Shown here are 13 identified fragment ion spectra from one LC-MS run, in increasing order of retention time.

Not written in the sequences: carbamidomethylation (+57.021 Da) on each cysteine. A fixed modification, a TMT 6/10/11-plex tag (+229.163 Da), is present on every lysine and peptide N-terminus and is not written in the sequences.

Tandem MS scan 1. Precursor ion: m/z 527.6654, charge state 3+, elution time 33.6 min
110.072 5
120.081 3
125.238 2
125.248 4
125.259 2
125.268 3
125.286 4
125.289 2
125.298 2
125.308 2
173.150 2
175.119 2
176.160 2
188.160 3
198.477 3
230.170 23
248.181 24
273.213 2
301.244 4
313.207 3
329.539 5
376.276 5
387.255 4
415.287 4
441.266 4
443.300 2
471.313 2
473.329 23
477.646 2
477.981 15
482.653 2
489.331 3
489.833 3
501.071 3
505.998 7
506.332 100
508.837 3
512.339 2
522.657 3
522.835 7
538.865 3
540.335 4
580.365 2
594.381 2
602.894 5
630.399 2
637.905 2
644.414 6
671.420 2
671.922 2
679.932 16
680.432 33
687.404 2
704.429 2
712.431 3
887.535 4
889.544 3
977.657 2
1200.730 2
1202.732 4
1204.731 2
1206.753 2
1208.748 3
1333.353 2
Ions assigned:
376.276  y1+ +K
473.329  y2+ +P
977.657  y4+ +FK
489.331  y4++
538.865  y5++ +V
602.894  y6++ +Q
594.381  y6-NH3++
441.266  b2-CH4SO+
540.335  b3-CH4SO+
687.404  b4-CH4SO+
506.332  p-CH4SO+++
120.081  imm(F)
230.170  whole tag
489.833  y4++ isotope
Proposed sequence: M(ox)QVFKPK (probable)
Molecular formula: C65[13C]12H128N13[15N]3O16S; Measured neutral mass: 1579.974 Da

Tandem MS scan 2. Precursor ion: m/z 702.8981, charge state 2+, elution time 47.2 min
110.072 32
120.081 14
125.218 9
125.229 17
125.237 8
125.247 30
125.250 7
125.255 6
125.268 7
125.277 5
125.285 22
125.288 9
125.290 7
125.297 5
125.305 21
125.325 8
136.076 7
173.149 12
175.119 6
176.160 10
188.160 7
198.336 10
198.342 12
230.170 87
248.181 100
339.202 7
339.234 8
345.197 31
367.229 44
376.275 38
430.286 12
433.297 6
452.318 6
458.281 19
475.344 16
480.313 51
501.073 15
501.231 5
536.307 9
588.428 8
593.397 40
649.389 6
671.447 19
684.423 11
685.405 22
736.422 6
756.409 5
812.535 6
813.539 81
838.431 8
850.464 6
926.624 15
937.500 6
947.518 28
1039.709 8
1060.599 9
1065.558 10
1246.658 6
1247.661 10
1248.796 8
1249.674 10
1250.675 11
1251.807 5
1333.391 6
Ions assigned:
376.275  y1+ +K
536.307  y2+ +C
649.389  y3+ +L
736.422  y4+ +S
850.464  y5+ +N
947.518  y6+ +P
1060.599  y7+ +L
345.197  b1+ +D
458.281  b2+ +L
756.409  b5+ +PNS
430.286  a2+
230.170  whole tag
Proposed sequence: DLPNSLCK (secure)
Molecular formula: C55[13C]8H107N13[15N]2O18S; Measured neutral mass: 1403.782 Da
Looks chimeric with: HIIPQIVK, charge 2, m/z 703.47; its peaks: y2+ 475.344, b2+ 480.313, y3+ 588.428, b3+ 593.397, y5+ 813.539, y6+ 926.624, y7+ 1039.709

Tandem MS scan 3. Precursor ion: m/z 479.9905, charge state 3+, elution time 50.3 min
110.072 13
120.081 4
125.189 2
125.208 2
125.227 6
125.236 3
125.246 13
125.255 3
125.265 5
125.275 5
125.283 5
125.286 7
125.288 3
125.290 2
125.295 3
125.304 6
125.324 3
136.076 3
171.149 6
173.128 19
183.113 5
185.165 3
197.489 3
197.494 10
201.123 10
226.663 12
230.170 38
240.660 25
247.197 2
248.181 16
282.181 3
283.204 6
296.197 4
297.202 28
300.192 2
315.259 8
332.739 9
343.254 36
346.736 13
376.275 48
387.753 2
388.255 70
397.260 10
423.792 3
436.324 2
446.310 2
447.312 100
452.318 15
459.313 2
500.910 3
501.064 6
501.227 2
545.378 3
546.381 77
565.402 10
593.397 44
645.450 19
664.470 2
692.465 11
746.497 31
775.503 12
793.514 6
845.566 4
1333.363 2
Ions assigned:
376.275  y1+ +K
447.312  y2+ +A
546.381  y3+ +V
645.450  y4+ +V
746.497  y5+ +T
845.566  y6+ +V
343.254  b1+ +L
240.660  b2++ +H
593.397  b3+ +I
297.202  b3++
692.465  b4+ +V
346.736  b4++
793.514  b5+ +T
397.260  b5++
775.503  b5-H2O+
388.255  b5-H2O++
315.259  a1+
452.318  a2+
565.402  a3+
664.470  a4+
173.128  int VT-CO
183.113  int VT-H2O
201.123  int VT
282.181  int VTV-H2O
300.192  int VTV
110.072  imm(H)
230.170  whole tag
Proposed sequence: LHIVTVVAK (secure)
Molecular formula: C62[13C]8H122N14[15N]2O15; Measured neutral mass: 1436.950 Da

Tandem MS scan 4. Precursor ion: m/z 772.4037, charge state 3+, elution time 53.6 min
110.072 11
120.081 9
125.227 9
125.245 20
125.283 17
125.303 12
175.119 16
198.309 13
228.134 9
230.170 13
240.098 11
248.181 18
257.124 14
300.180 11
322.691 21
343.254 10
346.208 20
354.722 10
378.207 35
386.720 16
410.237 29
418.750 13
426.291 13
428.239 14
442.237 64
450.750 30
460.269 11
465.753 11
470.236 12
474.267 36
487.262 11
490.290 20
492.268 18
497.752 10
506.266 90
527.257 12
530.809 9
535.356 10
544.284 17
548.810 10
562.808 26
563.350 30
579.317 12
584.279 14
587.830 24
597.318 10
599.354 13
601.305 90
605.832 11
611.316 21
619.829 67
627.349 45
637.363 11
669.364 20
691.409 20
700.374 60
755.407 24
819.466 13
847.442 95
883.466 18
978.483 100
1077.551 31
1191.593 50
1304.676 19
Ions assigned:
175.119  y1+ +R
487.262  y4+ +PNT
544.284  y5+ +G
601.305  y6+ +G
700.374  y7+ +V
847.442  y8+ +F
978.483  y9+ +M
1077.551  y10+ +V
1191.593  y11+ +N
1304.676  y12+ +L
343.254  b1+ +L
490.290  b2+ +M(ox)
627.349  b3+ +H
755.407  b4+ +Q
378.207  b4++
883.466  b5+ +Q
442.237  b5++
506.266  b6++ +Q
562.808  b7++ +L
619.829  b8++ +N
669.364  b9++ +V
470.236  y4-NH3+
527.257  y5-NH3+
584.279  y6-NH3+
426.291  b2-CH4SO+
563.350  b3-CH4SO+
691.409  b4-CH4SO+
819.466  b5-CH4SO+
497.752  b6-NH3++
611.316  b8-NH3++
599.354  a3+
228.134  int LN
257.124  int QQ
110.072  imm(H)
120.081  imm(F)
230.170  whole tag
Proposed sequence: LM(ox)HQQQLNVMFVGGPNTR (secure)
Molecular formula: C97[13C]4H164N29[15N]O28S2; Measured neutral mass: 2314.189 Da

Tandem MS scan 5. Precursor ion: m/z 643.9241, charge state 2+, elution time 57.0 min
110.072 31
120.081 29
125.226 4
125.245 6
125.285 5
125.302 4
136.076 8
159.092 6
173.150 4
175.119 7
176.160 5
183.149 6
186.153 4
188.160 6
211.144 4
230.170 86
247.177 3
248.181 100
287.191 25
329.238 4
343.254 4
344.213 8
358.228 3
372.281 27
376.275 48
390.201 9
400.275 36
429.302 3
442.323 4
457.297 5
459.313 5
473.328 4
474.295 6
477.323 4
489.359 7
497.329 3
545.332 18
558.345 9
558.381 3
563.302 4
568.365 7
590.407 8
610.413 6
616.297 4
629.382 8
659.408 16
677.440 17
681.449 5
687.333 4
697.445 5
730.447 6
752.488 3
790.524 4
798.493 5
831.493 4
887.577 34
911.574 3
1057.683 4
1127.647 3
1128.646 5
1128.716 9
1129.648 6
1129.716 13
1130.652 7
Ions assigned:
376.275  y1+ +K
489.359  y2+ +I
590.407  y3+ +T
677.440  y4+ +S
790.524  y5+ +I
887.577  y6+ +P
287.191  b1+ +G
400.275  b2+ +L
497.329  b3+ +P
610.413  b4+ +I
697.445  b5+ +S
798.493  b6+ +T
911.574  b7+ +I
372.281  a2+
230.170  whole tag
Proposed sequence: GLPISTIK (secure)
Molecular formula: C54[13C]8H109N11[15N]2O15; Measured neutral mass: 1285.834 Da

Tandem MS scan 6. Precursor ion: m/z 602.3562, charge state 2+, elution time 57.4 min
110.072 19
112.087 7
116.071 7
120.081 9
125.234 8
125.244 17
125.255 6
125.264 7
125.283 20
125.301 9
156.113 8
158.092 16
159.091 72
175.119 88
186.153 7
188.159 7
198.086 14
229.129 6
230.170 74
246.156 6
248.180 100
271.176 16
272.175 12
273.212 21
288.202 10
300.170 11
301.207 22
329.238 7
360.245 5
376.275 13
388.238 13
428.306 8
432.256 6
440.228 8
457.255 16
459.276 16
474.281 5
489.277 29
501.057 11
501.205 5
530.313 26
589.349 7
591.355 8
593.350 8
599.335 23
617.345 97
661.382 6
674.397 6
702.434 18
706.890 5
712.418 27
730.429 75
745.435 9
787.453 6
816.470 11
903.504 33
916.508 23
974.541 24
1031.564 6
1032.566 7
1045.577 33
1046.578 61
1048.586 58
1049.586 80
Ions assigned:
175.119  y1+ +R
288.202  y2+ +L
474.281  y3+ +W
674.397  y5+ +SI
745.435  y6+ +A
816.470  y7+ +A
903.504  y8+ +S
301.207  b1+ +A
388.238  b2+ +S
459.276  b3+ +A
530.313  b4+ +A
617.345  b5+ +S
730.429  b6+ +I
916.508  b7+ +W
158.092  y1-NH3+
271.176  y2-NH3+
457.255  y3-NH3+
599.335  b5-H2O+
712.418  b6-H2O+
273.212  a1+
360.245  a2+
589.349  a5+
702.434  a6+
593.350  p-H2O++
272.175  int IW-CO
300.170  int IW
112.087  imm(R-NH3)
159.091  imm(W)
230.170  whole tag
Proposed sequence: ASAASIWLR (secure)
Molecular formula: C52[13C]4H91N14[15N]O14; Measured neutral mass: 1202.698 Da

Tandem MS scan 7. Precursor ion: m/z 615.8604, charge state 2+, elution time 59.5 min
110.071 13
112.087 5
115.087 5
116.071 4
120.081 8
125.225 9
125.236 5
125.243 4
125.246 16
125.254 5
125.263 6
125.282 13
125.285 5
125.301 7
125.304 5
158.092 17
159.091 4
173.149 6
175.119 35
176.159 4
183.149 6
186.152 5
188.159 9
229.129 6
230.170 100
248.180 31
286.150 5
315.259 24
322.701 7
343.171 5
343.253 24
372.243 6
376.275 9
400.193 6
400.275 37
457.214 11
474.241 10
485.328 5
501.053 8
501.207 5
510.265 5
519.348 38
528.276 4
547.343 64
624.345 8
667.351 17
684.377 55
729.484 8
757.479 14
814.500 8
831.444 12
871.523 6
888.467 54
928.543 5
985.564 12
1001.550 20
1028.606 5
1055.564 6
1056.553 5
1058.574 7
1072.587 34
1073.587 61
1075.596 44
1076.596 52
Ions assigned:
175.119  y1+ +R
474.241  y6+
684.377  y8+ +PL
831.444  y9+ +F
888.467  y10+ +G
343.253  b1+ +L
400.275  b2+ +G
547.343  b3+ +F
757.479  b5+ +PL
814.500  b6+ +G
871.523  b7+ +G
928.543  b8+ +G
985.564  b9+ +G
158.092  y1-NH3+
229.129  y2-NH3+
286.150  y3-NH3+
343.171  y4-NH3+
400.193  y5-NH3+
457.214  y6-NH3+
667.351  y8-NH3+
315.259  a1+
519.348  a3+
729.484  a5+
112.087  imm(R-NH3)
120.081  imm(F)
230.170  whole tag
Proposed sequence: LGFPLGGGGAR (secure)
Molecular formula: C53[13C]4H92N15[15N]O14; Measured neutral mass: 1229.706 Da

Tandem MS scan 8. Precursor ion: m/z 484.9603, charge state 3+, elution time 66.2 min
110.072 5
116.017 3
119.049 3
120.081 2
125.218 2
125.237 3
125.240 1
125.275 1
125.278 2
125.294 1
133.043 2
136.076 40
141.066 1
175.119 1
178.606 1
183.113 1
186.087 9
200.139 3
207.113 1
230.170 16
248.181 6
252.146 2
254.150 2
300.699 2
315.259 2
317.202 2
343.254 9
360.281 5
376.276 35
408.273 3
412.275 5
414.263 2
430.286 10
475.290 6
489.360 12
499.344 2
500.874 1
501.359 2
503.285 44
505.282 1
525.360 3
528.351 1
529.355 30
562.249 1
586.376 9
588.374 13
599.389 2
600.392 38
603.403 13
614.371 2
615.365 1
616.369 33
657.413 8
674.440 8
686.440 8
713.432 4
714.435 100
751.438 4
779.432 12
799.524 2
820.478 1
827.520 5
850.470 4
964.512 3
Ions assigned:
376.276  y1+ +K
489.360  y2+ +L
603.403  y3+ +N
674.440  y4+ +A
343.254  b1+ +L
503.285  b2+ +C
616.369  b3+ +L
779.432  b4+ +Y
850.470  b5+ +A
964.512  b6+ +N
586.376  y3-NH3+
657.413  y4-NH3+
820.478  y5-NH3+
315.259  a1+
475.290  a2+
588.374  a3+
751.438  a4+
186.087  int AN
133.043  imm(C(cam))
136.076  imm(Y)
230.170  whole tag
Proposed sequence: LCLYANLK (secure)
Molecular formula: C61[13C]8H115N13[15N]2O16S; Measured neutral mass: 1451.859 Da

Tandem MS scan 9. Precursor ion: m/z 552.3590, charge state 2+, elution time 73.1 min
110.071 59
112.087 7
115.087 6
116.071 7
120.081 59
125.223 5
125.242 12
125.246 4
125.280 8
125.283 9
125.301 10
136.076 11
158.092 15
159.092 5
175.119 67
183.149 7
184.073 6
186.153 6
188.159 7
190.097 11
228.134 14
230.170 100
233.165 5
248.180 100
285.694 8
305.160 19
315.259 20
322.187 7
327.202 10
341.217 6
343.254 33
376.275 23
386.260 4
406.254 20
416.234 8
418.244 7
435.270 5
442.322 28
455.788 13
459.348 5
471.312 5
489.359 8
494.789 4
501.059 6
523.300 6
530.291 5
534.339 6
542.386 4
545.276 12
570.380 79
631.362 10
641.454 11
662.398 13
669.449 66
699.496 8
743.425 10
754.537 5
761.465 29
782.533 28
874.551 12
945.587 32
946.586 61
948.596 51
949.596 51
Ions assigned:
175.119  y1+ +R
322.187  y2+ +F
435.270  y3+ +L
534.339  y4+ +V
662.398  y5+ +Q
761.465  y6+ +V
343.254  b1+ +L
442.322  b2+ +V
570.380  b3+ +Q
669.449  b4+ +V
782.533  b5+ +L
158.092  y1-NH3+
305.160  y2-NH3+
418.244  y3-NH3+
315.259  a1+
542.386  a3+
641.454  a4+
754.537  a5+
327.202  int VQV
341.217  int QVL
112.087  imm(R-NH3)
120.081  imm(F)
230.170  whole tag
Proposed sequence: LVQVLFR (secure)
Molecular formula: C50[13C]4H91N12[15N]O11; Measured neutral mass: 1102.703 Da

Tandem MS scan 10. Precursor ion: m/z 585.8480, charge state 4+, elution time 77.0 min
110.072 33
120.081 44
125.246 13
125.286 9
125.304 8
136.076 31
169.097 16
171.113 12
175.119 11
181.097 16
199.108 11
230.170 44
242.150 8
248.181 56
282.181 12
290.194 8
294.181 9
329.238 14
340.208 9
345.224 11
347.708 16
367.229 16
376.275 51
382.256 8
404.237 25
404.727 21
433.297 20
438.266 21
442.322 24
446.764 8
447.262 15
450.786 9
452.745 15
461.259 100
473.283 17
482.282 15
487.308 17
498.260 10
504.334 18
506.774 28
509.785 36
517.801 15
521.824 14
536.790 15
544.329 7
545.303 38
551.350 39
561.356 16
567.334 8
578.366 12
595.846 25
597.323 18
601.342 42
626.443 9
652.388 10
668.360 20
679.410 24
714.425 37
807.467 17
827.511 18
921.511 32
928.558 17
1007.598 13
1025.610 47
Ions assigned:
175.119  y1+ +R
345.224  y3+ +LG
473.283  y4+ +Q
601.342  y5+ +Q
714.425  y6+ +L
827.511  y7+ +L
928.558  y8+ +T
1025.610  y9+ +P
367.229  b1+ +H
438.266  b2+ +A
551.350  b3+ +I
679.410  b4+ +Q
340.208  b4++
807.467  b5+ +Q
404.237  b5++
921.511  b6+ +N
461.259  b6++
509.785  b7++ +P
545.303  b8++ +A
1007.598  y9-H2O+
452.745  b6-NH3++
536.790  b8-NH3++
169.097  int PA
171.113  int LG
181.097  int PT-H2O
199.108  int PT
242.150  int IQ
282.181  int PAL
110.072  imm(H)
230.170  whole tag
Proposed sequence: HAIQQNPALLPTLLQQLGR (secure)
Molecular formula: C102[13C]4H179N30[15N]O28; Measured neutral mass: 2339.363 Da

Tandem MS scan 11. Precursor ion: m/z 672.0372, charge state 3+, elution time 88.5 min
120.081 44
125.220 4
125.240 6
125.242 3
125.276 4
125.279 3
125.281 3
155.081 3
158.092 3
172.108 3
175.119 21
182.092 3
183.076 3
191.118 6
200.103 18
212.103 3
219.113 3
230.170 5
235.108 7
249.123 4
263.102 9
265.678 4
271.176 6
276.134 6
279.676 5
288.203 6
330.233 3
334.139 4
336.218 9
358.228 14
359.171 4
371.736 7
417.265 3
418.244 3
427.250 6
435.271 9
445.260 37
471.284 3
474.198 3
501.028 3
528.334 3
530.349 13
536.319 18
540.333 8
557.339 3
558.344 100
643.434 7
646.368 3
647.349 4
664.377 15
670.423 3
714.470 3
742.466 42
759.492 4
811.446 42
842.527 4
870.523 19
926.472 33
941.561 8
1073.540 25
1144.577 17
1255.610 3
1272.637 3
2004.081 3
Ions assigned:
175.119  y1+ +R
288.203  y2+ +L
435.271  y3+ +F
536.319  y4+ +T
664.377  y5+ +Q
811.446  y6+ +F
926.472  y7+ +D
1073.540  y8+ +F
1144.577  y9+ +A
1272.637  y10+ +Q
358.228  b1+ +Q
445.260  b2+ +S
558.344  b3+ +L
742.466  b5+ +LA
870.523  b6+ +Q
941.561  b7+ +A
158.092  y1-NH3+
271.176  y2-NH3+
418.244  y3-NH3+
646.368  y5-H2O+
647.349  y5-NH3+
1255.610  y10-NH3+
427.250  b2-H2O+
540.333  b3-H2O+
330.233  a1+
417.265  a2+
530.349  a3+
714.470  a5+
842.527  a6+
172.108  int AQ-CO
191.118  int AF-CO
200.103  int AQ
219.113  int AF
235.108  int FD-CO
249.123  int TF
263.102  int FD
276.134  int FQ
334.139  int AFD
120.081  imm(F)
230.170  whole tag
Proposed sequence: QSLLAQAFDFQTFLR (secure)
Molecular formula: C91[13C]4H145N22[15N]O25; Measured neutral mass: 2013.090 Da

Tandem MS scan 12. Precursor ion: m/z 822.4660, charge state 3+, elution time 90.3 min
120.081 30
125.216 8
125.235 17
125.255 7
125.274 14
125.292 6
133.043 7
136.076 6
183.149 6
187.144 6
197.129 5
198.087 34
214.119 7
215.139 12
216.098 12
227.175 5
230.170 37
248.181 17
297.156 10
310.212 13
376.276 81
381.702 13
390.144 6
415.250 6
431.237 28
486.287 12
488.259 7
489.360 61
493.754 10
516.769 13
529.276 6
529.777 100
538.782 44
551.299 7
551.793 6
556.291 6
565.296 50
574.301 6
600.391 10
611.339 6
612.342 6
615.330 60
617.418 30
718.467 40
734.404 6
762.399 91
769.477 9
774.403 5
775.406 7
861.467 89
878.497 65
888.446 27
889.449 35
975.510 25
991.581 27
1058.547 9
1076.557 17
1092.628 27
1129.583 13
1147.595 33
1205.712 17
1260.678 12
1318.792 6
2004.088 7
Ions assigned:
376.276  y1+ +K
489.360  y2+ +L
617.418  y3+ +Q
718.467  y4+ +T
878.497  y5+ +C
991.581  y6+ +L
1092.628  y7+ +T
1205.712  y8+ +L
1318.792  y9+ +I
415.250  b2+ +NA
486.287  b3+ +A
615.330  b4+ +E
762.399  b5+ +F
861.467  b6+ +V
975.510  b7+ +N
1076.557  b8+ +T
1147.595  b9+ +A
1260.678  b10+ +I
600.391  y3-NH3+
431.237  y5-NH3++
1058.547  b8-H2O+
1129.583  b9-H2O+
734.404  a5+
187.144  int LT-CO
197.129  int LT-H2O
198.087  int NT-H2O
214.119  int VN
215.139  int LT
216.098  int NT
227.175  int IL
390.144  int CTQ
120.081  imm(F)
133.043  imm(C(cam))
230.170  whole tag
Proposed sequence: NAAEFVNTAILTLCTQLK (secure)
Molecular formula: C104[13C]8H187N25[15N]2O32S; Measured neutral mass: 2464.376 Da

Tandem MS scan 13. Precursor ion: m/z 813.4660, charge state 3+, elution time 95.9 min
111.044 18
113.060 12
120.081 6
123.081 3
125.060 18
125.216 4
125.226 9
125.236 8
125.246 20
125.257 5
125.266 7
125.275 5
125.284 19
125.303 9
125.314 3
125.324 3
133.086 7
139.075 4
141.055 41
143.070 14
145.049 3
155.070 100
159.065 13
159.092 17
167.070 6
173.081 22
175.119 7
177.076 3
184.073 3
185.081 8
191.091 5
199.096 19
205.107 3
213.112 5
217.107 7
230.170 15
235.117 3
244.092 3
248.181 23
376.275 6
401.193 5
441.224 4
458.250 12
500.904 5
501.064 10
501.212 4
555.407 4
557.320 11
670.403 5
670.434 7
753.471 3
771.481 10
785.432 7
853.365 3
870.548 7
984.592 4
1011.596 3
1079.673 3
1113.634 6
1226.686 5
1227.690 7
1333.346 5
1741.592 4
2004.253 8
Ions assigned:
175.119  y1+ +R
458.250  y3+ +PW
557.320  y4+ +V
670.403  y5+ +L
785.432  y6+ +D
1011.596  y8+ +LL
1226.686  y11+ +GSA
555.407  b3+ +LVL
670.434  b4+ +D
771.481  b5+ +T
870.548  b6+ +V
984.592  b7+ +N
1113.634  b8+ +E
441.224  y3-NH3+
753.471  b5-H2O+
159.092  imm(W)
230.170  whole tag
1227.690  y11+ isotope
Proposed sequence: LVLDTVNEVGSALLDLVPWR (secure)
Molecular formula: C109[13C]4H185N26[15N]O32; Measured neutral mass: 2437.376 Da

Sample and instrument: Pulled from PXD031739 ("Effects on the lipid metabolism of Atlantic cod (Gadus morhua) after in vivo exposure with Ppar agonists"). Material from Gadus morhua was analysed. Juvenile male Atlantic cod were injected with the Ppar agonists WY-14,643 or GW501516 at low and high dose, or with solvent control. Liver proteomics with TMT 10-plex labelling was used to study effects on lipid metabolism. Sample conditions: material: liver. Protease for the digest: trypsin. Recorded with HCD fragmentation (instrument: Q Exactive).